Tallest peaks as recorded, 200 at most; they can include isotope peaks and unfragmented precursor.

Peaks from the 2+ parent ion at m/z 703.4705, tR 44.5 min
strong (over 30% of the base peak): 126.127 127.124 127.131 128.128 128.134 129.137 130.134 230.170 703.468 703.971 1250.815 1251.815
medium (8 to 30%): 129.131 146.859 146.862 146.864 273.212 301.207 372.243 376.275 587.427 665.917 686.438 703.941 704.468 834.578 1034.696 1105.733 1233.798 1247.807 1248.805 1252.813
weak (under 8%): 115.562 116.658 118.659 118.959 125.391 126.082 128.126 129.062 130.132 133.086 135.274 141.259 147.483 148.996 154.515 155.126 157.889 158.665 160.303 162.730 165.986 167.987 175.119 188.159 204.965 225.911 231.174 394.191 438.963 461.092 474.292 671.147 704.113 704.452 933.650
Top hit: (+229.16)-AATVTK(+229.16)K(+229.16)
P(correct): 99%
Close rivals: none found
Modified residues: a TMT 6/10/11-plex tag on the N-terminus, a TMT 6/10/11-plex tag on K6 and a TMT 6/10/11-plex tag on K7 | Elemental formula: C55[13C]12H119N12[15N]3O16 | Mass error: -0.6 ppm | Bonds covered: 5 of 6 | Neutral mass: 1404.926 Da | Order not shown by the fragments: T5-K6
Fragment matches: tag reporter (126.127), tag reporter (127.124), tag reporter (127.131), tag reporter (128.126), tag reporter (128.128), tag reporter (128.134), tag reporter (129.131), tag reporter (129.137), tag reporter (130.132), tag reporter (130.134), tag ion (230.170), tag ion iso1 (231.174), a1 (273.212), b1 (301.207), b2 (372.243), y1 (376.275), p++ (703.468), p++ iso1 (703.971), p++ iso2 (704.468), y3 (834.578), y4 (933.650), y5 (1034.696), y6 (1105.733)

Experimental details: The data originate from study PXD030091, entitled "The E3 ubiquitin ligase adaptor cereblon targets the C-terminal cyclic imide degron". The study covers Homo sapiens and Bos taurus. The study maps C-terminal cyclic imide post-translational modifications in proteins and tests whether the E3 ligase adaptor cereblon recognises them as degrons. Proteomes of tissues (red blood cells, bovine lens) and human cell lines were profiled by TMT-labelled quantitative proteomics to see how cereblon regulates these modifications globally. Conditions of this sample: strain: MM.1S; material: cells. Proteins were cut into peptides with trypsin. MS instrument: Orbitrap Fusion Lumos | fragmentation: HCD.